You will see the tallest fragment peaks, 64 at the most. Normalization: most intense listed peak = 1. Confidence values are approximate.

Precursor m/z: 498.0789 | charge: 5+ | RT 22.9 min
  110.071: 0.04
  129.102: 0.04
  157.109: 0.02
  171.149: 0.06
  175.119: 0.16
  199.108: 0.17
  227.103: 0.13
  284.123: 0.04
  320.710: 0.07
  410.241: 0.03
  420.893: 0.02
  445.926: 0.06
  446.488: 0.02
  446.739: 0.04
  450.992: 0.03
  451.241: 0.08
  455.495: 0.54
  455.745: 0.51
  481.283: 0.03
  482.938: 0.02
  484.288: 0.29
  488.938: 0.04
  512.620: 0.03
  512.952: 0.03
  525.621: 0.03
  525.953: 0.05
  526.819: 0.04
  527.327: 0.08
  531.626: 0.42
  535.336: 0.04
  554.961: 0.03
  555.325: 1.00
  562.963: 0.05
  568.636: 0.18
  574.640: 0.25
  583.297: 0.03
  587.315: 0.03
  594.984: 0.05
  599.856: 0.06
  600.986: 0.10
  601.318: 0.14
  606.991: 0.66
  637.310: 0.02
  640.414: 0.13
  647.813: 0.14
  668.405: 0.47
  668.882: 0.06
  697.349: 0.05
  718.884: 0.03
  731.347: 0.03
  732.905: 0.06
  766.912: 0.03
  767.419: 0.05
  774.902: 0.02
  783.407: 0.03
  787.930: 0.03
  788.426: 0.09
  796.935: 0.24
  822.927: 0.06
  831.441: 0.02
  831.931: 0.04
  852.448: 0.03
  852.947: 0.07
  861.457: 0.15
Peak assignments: 175.119 [y1+], 535.336 [y8++], 599.856 [y9++], 445.926 [y10+++], 732.905 [y11++], 488.938 [y11+++], 512.620 [y12+++], 796.935 [y13++], 531.626 [y13+++], 861.457 [y14++], 574.640 [y14+++], 606.991 [y15+++], 484.288 [b4+], 555.325 [b5+], 668.405 [b6+], 157.109 [y1-H2O+], 526.819 [y8-NH3++], 787.930 [y13-H2O++], 788.426 [y13-NH3++], 852.448 [y14-H2O++], 852.947 [y14-NH3++], 527.327 [a5+], 640.414 [a6+], 199.108 [int(PE-CO)], 227.103 [int(PE)], 284.123 [int(PEG)], 110.071 [immonium H], 512.952 [y12+++ iso1]
Best candidate: VRIDAIPEGAEHEQIREIVRR
Match probability: 99%
Modified residues: none
Molecular formula: C106H180N36O33
Monoisotopic mass: 2485.3514 Da
Error: +2.7 ppm
Intensity explained: 63%
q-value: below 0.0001
From protein: HlyC/CorC family transporter (Amuc_0380, B2UNA7)
Protein's organism: Akkermansia muciniphila
Stretches of unproven order: V1-D4, Q14-R20

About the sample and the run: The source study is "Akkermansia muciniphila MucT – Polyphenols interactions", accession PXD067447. The sample under study is from Akkermansia muciniphila ATCC BAA-835. Sample conditions: strain: MucT (ATCC BAA-835); material: cells; medium: basal medium; treatment: vehicle control; time: 21 h. The protein sample was treated with trypsin for digestion. Instrument: Orbitrap Exploris 480; fragmentation: HCD.